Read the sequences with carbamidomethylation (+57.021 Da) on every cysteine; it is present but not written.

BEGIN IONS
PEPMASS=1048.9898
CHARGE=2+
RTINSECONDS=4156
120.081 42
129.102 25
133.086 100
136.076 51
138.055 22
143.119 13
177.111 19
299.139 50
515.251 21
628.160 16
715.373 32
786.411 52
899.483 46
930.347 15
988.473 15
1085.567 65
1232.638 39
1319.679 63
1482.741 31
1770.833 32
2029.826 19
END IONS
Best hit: YYSNSYSFWLASLNPER
Assignment confidence: 99%
Calculated mass: 2095.9640 Da | Error: +0.5 ppm | Backbone bonds with an ion: 9 of 16 | Taxon: Homo sapiens | Precursor neutral mass: 2095.965 Da | Peptide ends: one end was not made by the enzyme | Order not fixed by the main ion series: S3-S5, S12-L13, N14-R17
Assigned peaks: 515.251 (y4), 715.373 (y6), 786.411 (y7), 899.483 (y8), 1085.567 (y9), 1232.638 (y10), 1319.679 (y11), 1482.741 (y12), 1770.833 (y15), 299.139 (a2), 120.081 (imm(F)), 136.076 (imm(Y))

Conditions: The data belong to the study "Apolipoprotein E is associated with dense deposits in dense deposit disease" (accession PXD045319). Source organism: Homo sapiens. Recorded for this sample: material: laser-microdissected glomeruli (FFPE kidney biopsy). Proteins were subjected to digestion with trypsin.